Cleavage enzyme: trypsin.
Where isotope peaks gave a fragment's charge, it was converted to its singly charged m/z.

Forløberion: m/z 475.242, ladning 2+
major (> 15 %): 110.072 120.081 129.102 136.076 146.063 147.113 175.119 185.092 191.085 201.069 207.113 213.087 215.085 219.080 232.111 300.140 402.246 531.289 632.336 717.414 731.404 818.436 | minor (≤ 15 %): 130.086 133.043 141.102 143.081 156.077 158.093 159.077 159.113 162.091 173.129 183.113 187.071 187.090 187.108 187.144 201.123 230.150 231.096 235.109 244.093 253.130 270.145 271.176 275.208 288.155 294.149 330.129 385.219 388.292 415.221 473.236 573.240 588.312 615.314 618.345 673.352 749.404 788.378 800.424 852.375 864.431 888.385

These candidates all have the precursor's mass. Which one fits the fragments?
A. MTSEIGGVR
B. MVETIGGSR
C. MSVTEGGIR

C, MSVTEGGIR. Counting the matched b and y ions gives 2 for A, 2 for B and 7 for C.

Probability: 0.99
Interpreted peaks:
- y1 +R, 175.119
- y4 +GGI, 402.246
- y5 +E, 531.289
- y6 +T, 632.336
- y7 +V, 731.404
- y8 +S, 818.436
- b2 +MS, 219.080
- y1-NH3, 158.093
- y2-NH3, 271.176
- y4-NH3, 385.219
- y6-NH3, 615.314
- y8-H2O, 800.424
- b2-H2O, 201.069
- b3-H2O, 300.140
- a2, 191.085
- internal EG-CO, 159.077
- internal SV-CO, 159.113
- internal VT-CO, 173.129
- internal VT-H2O, 183.113
- internal EG, 187.071
- internal SV, 187.108
- internal VT, 201.123
- internal TE-H2O, 213.087
- internal TE, 231.096
- internal EGG, 244.093
- internal SVT-H2O, 270.145
- internal SVT, 288.155